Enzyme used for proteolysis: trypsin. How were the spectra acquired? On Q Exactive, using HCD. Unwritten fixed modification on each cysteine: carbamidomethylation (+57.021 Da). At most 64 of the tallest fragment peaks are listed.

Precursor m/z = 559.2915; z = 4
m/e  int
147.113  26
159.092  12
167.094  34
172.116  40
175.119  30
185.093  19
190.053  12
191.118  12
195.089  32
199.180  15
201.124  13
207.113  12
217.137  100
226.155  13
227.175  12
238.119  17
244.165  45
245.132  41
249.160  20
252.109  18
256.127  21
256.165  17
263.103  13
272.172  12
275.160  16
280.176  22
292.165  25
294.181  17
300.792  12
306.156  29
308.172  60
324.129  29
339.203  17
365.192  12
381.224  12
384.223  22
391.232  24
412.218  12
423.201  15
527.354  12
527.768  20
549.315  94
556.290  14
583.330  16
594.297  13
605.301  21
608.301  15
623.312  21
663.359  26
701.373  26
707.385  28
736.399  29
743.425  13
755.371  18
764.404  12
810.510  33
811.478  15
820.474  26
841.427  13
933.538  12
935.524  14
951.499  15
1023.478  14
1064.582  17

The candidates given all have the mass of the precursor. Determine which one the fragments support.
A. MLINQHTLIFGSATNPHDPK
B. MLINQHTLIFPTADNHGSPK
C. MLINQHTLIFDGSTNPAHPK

Chosen: C (MLINQHTLIFDGSTNPAHPK).

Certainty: almost certain
Fragment assignments: 147.113 (y1) | 191.118 (y3++) | 217.137 (a2) | 226.155 (y2-H2O) | 244.165 (y2) | 245.132 (b2) | 275.160 (y5++) | 306.156 (internal-PAH) | 381.224 (y3) | 549.315 (y5) | 663.359 (y6) | 764.404 (y7) | 951.499 (b8) | 1023.478 (y10) | 1064.582 (b9)